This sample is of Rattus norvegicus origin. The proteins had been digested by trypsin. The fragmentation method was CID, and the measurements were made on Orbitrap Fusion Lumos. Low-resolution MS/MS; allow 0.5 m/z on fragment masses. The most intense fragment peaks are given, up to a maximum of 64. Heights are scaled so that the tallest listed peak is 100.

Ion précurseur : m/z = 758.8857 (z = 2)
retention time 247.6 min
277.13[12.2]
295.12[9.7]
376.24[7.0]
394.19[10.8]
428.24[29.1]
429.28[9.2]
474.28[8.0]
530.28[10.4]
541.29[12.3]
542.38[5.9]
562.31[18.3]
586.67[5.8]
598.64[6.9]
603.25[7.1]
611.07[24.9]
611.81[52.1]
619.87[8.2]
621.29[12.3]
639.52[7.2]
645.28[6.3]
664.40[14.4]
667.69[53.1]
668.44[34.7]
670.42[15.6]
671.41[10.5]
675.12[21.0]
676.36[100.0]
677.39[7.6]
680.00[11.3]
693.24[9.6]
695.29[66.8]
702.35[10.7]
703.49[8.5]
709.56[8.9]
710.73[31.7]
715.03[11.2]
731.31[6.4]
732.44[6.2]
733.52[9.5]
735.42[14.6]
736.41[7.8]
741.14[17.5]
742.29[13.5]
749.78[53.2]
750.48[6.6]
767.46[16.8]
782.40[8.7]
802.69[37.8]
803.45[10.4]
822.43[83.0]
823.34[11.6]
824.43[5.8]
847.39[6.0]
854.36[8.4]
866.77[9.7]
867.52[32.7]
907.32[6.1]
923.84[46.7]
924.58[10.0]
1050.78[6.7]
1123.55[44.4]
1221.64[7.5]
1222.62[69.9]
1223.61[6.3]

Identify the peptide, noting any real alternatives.
[TMT6plex]-LMFNSPGFVEF
Estimated probability: 99%

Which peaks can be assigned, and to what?
295.12 → y2 +EF
394.19 → y3 +V
541.29 → y4 +F
695.29 → y6 +PG
782.40 → y7 +S
474.28 → b2 +[TMT6plex]-LM
621.29 → b3 +F
735.42 → b4 +N
822.43 → b5 +S
1123.55 → b8 +PGF
1222.62 → b9 +V
277.13 → y2-18
376.24 → y3-18
603.25 → b3-18
749.78 → precursor-18^2
542.38 → y4+i
736.41 → b4+i
823.34 → b5+i
1223.61 → b9+i

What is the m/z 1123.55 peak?
At m/z 1123.55: b8, corresponding to the first 8 residues (LMFNSPGF), charge 1+.

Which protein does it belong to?
26S proteasome non-ATPase regulatory subunit 5 (Psmd5, G3V8G2), residues 430 to 440 (other genes whose proteins hold it: 1).